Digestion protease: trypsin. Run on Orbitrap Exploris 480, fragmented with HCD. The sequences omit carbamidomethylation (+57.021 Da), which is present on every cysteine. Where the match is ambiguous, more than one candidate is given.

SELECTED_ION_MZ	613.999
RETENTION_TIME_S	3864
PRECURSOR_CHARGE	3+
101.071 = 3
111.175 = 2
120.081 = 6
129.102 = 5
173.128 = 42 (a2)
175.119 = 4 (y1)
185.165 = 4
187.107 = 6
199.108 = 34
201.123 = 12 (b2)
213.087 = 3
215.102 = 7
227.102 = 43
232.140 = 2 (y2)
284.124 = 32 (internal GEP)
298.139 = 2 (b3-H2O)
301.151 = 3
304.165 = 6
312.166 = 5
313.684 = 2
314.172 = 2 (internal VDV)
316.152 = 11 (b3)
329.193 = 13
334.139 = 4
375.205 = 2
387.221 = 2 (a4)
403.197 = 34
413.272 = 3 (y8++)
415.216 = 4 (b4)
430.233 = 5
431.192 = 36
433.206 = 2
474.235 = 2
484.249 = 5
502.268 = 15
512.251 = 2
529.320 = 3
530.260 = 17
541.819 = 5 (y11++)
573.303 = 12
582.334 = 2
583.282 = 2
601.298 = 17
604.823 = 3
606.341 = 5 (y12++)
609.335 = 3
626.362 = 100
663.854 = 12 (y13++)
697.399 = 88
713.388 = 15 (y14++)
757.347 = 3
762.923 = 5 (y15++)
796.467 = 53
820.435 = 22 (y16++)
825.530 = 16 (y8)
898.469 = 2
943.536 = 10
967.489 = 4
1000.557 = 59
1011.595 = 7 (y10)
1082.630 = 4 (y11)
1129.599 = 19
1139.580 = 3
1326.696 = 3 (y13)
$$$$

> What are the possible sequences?
TVDVVDEAGEPAKVVVGR
Probability: 0.99

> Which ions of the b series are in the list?
b2, b3 and b4.

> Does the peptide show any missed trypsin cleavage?
Cleavage did not occur after K13; the total is 1.

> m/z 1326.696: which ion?
Assignment for m/z 1326.696: y13, i.e. the last 13 residues (DEAGEPAKVVVGR), charge 1+.

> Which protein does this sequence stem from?
DNA-directed RNA polymerase subunit beta' (rpoC, A0A139L2T7, Bacteroides intestinalis), residues 966 to 983.